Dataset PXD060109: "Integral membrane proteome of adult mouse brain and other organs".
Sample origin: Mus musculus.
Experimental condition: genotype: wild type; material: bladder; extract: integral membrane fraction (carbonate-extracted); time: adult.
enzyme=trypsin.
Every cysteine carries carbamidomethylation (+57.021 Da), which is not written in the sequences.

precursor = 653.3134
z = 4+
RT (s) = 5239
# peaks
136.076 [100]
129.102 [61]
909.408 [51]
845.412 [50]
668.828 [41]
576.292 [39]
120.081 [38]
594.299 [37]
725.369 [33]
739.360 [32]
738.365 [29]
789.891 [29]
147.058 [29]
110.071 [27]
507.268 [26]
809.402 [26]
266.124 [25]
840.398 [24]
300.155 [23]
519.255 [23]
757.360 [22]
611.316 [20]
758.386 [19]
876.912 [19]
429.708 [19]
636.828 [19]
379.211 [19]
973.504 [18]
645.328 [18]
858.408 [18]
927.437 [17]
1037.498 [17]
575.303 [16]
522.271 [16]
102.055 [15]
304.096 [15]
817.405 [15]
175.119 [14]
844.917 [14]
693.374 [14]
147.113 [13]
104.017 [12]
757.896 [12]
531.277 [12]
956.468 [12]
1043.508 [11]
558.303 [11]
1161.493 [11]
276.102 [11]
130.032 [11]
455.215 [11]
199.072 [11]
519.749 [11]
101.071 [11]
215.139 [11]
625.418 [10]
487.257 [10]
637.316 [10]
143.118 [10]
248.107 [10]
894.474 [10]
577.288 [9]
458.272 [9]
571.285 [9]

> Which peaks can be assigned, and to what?
y_1 (175.119), y_4 (522.271), y_8 (909.408), y_9 (1037.498), y_9++ (519.255), y_11++ (611.316), y_12++ (668.828), y_13++ (725.369), y_15++ (876.912), y_16++ (927.437), b_2 (266.124), b_3 (379.211), b_4 (507.268), b_5 (594.299), b_6 (757.360), b_7 (858.408), b_7++ (429.708), b_9 (1161.493), y_4-CH4SO (458.272), y_8-CH4SO (845.412), y_9-CH4SO (973.504), y_9-CH4SO++ (487.257), y_12-CH4SO++ (636.828), y_13-CH4SO++ (693.374), y_15-CH4SO++ (844.917), b_5-H2O (576.292), b_6-H2O (739.360), b_7-H2O (840.398), parent-CH4SO++++ (637.316), internal CE(+14.02)-CO (276.102), internal IDA (300.155), internal CE(+14.02) (304.096), imm. Q (101.071), imm. H (110.071), imm. Y (136.076)

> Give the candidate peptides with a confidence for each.
HQIQSYTCE(+14.02)IDALKGTNDSLM(+15.99)R (very likely)

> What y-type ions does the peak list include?
y1, y4, y8, y9, y11, y12, y13, y15 and y16.

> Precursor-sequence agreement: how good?
The expected m/z is 653.3126, making the error +1.2 ppm.